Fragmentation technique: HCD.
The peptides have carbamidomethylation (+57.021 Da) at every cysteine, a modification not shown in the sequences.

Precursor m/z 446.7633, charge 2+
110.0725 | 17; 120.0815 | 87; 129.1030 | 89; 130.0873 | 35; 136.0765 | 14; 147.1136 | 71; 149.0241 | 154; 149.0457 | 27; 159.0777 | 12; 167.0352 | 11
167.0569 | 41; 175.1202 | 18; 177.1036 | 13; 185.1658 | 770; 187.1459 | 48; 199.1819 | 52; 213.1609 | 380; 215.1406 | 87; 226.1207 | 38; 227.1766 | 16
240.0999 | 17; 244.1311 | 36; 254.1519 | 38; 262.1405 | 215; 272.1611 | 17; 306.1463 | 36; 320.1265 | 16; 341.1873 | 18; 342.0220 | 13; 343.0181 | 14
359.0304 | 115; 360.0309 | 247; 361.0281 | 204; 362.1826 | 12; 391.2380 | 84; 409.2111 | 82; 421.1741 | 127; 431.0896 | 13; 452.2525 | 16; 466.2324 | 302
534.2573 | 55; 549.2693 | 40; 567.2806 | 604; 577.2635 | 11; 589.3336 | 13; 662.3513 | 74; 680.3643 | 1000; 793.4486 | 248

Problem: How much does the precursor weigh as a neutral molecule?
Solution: From (m/z − 1.00728) × 2 we get 891.512 Da.

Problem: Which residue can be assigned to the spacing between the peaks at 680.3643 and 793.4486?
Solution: A residue mass of 113.0841, that of leucine or isoleucine (L/I), matches the observed gap of 113.0843.

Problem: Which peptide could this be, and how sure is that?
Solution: VLITGFDK (almost certain)

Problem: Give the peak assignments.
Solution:
y(1) +K	147.1136
y(2) +D	262.1405
y(3) +F	409.2111
y(4) +G	466.2324
y(5) +T	567.2806
y(6) +I	680.3643
y(7) +L	793.4486
b(2) +VL	213.1609
y(1)-H2O	129.1030
y(1)-NH3	130.0873
y(2)-H2O	244.1311
y(5)-H2O	549.2693
y(6)-H2O	662.3513
a(2)	185.1658
TG internal	159.0777
IT-CO internal	187.1459
LI-CO internal	199.1819
IT internal	215.1406
LI internal	227.1766
ITG-H2O internal	254.1519
ITG internal	272.1611
TGF internal	306.1463
GFD internal	320.1265
TGFD internal	421.1741
F immonium	120.0815

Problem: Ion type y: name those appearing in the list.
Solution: y1, y2, y3, y4, y5, y6 and y7.

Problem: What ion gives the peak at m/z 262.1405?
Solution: What appears at m/z 262.1405 is y(2), namely the last 2 residues (DK), charge 1+.

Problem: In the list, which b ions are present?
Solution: b2.